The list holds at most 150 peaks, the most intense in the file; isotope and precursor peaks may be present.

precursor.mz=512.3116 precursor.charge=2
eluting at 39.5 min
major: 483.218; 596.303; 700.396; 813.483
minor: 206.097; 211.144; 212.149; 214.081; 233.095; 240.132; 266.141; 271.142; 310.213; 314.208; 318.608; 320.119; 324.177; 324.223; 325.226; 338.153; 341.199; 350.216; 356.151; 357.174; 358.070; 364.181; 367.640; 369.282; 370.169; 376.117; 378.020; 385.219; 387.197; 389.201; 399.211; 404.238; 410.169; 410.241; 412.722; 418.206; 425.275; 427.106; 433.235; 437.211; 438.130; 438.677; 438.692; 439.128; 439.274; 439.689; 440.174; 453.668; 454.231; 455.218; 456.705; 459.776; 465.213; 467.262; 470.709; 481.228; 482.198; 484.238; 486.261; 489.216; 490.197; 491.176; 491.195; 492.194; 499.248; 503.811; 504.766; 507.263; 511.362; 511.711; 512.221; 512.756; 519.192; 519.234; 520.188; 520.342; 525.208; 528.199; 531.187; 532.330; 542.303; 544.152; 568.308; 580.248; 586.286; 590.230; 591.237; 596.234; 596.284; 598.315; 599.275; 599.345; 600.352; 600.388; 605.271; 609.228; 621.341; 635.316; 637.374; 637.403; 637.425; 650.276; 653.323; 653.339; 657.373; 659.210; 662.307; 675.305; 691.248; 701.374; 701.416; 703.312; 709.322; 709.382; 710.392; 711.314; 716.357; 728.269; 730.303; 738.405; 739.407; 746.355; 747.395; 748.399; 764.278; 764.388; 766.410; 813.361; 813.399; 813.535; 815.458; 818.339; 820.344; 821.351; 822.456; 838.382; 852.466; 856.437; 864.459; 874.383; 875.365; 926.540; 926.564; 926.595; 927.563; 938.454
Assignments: y3 +PDR = 387.20, y4 +V = 486.26, y5 +L = 599.35, y6 +T = 700.40, y7 +I = 813.48, y8 +L = 926.56, b2 +PL = 211.14, b3 +I = 324.22, b4 +T = 425.28, b6 +LV = 637.43, y3-NH3 = 370.17, b5-H2O = 520.34, int(LVP) = 310.21, int(TLV) = 314.21, y8 isotope = 927.56
Sequence: PLITLVPDR
Conf.: confident, 99%
Precursor error: -3.7 ppm | Organism: Caulobacter vibrioides | Peptide ends: one end was not made by the enzyme | Stretches of unproven order: P7-R9

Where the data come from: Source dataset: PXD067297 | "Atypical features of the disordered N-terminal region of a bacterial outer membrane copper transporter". The material is from Caulobacter vibrioides NA1000. Experimental condition: strain: NA1000; medium: PYE. The peptides come from proteins digested with trypsin. MS/MS acquired on timsTOF Pro.